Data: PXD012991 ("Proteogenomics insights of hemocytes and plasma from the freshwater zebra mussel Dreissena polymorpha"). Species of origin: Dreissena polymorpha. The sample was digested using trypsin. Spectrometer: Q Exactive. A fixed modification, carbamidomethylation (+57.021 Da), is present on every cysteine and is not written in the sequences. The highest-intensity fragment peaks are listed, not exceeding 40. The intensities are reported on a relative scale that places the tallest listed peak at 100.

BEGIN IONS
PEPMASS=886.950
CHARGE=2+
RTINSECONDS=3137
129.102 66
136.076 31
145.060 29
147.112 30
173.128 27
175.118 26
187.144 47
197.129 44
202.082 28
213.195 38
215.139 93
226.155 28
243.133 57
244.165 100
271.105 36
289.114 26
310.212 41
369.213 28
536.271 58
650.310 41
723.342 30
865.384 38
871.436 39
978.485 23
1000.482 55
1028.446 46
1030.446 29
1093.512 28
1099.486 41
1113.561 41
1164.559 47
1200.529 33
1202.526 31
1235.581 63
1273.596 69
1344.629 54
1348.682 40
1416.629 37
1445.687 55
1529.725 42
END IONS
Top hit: ITITACIESHQFQPK - 0.99
Modifications: only the fixed ones
Formula: C78H125N21O24S
Theoretical neutral mass: 1771.8927 Da
Intensity explained: 52%
Bonds covered: 9 of 14
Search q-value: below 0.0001
From protein: F-actin-capping protein subunit alpha (DPMN_121042, A0A9D4GM09)
Residues: 149-163
Order not fixed by the main ion series: I1-T2, S9-Q13
Fragment assignments: 129.102 -> y1-18 | 147.112 -> y1 | 187.144 -> a2 | 197.129 -> b2-18 | 215.139 -> b2 | 226.155 -> y2-18 | 243.133 -> IE internal | 244.165 -> y2 | 310.212 -> b3-18 | 723.342 -> y12^2 | 871.436 -> y7 | 1000.482 -> y8 | 1113.561 -> y9 | 1273.596 -> y10 | 1344.629 -> y11 | 1445.687 -> y12 | 1529.725 -> b13
Probable second peptide in the scan: SGGSLNEEM[+15.9949]CDIIAADEAKNPYEK (3+, m/z 886.39): 145.060 -> b2 | 202.082 -> b3 | 289.114 -> b4 | 536.271 -> y4 | 650.310 -> y5 | 978.485 -> y8 | 1093.512 -> y9 | 1235.581 -> y11